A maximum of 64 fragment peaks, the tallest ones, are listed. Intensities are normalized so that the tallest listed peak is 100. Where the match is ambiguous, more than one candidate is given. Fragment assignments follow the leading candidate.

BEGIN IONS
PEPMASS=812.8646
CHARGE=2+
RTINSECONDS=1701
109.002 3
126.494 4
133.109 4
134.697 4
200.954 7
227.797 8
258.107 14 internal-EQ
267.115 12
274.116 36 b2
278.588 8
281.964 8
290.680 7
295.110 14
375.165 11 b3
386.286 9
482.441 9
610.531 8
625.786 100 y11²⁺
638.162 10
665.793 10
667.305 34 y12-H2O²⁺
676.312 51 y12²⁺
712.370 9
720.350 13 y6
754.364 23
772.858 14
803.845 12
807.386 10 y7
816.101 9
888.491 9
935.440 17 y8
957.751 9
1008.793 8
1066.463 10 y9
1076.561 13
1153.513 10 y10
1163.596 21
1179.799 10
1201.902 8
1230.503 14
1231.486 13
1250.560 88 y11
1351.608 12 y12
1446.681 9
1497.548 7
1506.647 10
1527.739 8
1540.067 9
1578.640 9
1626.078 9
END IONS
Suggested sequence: SWTPSMQSEQNTTK
Posterior probability: 99%
Calculated monoisotopic mass: 1623.7199 Da | Error: -3.2 ppm | Intensity explained: 53% | Backbone bonds with an ion: 7 of 13 | Precursor neutral mass: 1623.715 Da | Order not shown by the fragments: S1-W2, E9-K14

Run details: Sample conditions: run type: standard. For these spectra the fragmentation method was HCD. These are synthetic peptides, not a digest.